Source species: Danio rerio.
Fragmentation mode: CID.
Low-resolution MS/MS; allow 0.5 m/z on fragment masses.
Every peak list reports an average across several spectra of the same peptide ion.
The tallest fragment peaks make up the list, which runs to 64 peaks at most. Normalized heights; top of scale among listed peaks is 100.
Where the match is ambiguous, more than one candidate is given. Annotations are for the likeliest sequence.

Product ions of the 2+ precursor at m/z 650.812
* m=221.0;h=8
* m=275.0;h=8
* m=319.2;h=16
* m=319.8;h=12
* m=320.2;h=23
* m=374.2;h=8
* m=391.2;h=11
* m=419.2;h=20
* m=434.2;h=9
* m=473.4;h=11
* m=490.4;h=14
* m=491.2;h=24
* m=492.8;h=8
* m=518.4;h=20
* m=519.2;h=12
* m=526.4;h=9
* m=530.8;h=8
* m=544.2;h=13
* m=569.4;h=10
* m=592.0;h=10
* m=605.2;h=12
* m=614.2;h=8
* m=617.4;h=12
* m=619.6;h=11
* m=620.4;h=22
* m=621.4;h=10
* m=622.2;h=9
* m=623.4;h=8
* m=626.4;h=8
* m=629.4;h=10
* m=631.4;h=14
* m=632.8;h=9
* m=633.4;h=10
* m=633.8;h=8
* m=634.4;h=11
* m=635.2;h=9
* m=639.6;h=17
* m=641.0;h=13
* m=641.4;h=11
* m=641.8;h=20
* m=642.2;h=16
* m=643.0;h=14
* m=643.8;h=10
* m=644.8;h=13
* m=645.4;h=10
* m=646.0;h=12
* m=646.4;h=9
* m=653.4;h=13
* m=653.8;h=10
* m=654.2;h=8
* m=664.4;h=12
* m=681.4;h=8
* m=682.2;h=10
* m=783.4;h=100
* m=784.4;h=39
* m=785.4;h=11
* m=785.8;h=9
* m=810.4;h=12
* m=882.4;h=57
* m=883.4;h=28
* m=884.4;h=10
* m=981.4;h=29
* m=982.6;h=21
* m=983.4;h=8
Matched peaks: [(319.2, "y3"), (434.2, "y4"), (491.2, "y5"), (620.4, "y6"), (783.4, "y7"), (882.4, "y8"), (981.4, "y9"), (569.4, "y11++"), (221.0, "b2"), (320.2, "b3"), (419.2, "b4"), (518.4, "b5"), (681.4, "b6"), (810.4, "b7"), (391.2, "a4"), (490.4, "a5"), (641.8, "parent-H2O++"), (621.4, "y6 iso1"), (784.4, "y7 iso1"), (883.4, "y8 iso1")]
First choice: YGVVVYEGDSGR
ID confidence: almost certain, 99%
Modifications: none | Calculated monoisotopic mass: 1299.6095 Da | Explained intensity: 50% | Species: Danio rerio